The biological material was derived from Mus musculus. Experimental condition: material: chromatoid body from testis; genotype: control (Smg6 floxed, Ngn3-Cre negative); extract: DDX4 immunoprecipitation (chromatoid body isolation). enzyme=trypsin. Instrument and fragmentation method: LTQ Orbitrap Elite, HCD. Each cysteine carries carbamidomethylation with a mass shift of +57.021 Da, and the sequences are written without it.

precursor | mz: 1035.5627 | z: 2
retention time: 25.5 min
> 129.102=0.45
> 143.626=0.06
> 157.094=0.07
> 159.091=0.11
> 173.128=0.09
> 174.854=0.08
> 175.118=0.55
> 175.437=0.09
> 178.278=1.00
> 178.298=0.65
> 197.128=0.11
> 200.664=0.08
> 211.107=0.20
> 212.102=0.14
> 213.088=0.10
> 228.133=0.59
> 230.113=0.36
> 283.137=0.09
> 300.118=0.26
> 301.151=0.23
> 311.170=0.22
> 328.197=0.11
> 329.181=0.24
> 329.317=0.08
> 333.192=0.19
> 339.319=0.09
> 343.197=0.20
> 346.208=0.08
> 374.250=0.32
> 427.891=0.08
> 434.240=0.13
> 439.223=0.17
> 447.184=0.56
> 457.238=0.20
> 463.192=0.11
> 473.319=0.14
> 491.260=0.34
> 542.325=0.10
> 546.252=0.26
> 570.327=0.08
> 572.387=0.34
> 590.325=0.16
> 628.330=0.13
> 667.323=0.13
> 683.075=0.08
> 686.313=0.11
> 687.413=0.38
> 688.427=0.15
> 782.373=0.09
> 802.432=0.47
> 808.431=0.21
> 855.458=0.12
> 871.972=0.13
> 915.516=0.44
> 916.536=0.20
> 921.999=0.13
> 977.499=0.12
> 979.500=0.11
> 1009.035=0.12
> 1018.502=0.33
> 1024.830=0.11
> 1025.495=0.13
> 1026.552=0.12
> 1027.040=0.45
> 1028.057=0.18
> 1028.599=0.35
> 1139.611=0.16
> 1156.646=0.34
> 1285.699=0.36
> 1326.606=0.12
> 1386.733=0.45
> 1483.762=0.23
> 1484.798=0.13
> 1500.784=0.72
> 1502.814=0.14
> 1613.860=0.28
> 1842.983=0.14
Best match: VQTQLNTEQLIDDVVAKR
Conf.: near certain, 99%
Not ruled out: none
Modified residues: none | Calculated monoisotopic mass: 2069.1117 Da | Source protein: UAP56-interacting factor (Fyttd1, Q91Z49) | Measured neutral mass: 2069.111 Da
Peaks accounted for:
mz,ion
175.118,y1
211.107,b2-NH3
212.102,internal-QT-H2O
228.133,b2
230.113,internal-QT
311.170,b3-H2O
329.181,b3
343.197,internal-TQL
374.250,y3
439.223,b4-H2O
457.238,b4
473.319,y4
542.325,a5
570.327,b5
572.387,y5
687.413,y6
802.432,y7
915.516,y8
921.999,y16++
977.499,y17-NH3++
1025.495,b9-NH3
1026.552,precursor-H2O++
1027.040,precursor-NH3++
1028.599,y9
1156.646,y10
1285.699,y11
1386.733,y12
1483.762,y13-NH3
1500.784,y13
1613.860,y14
1842.983,y16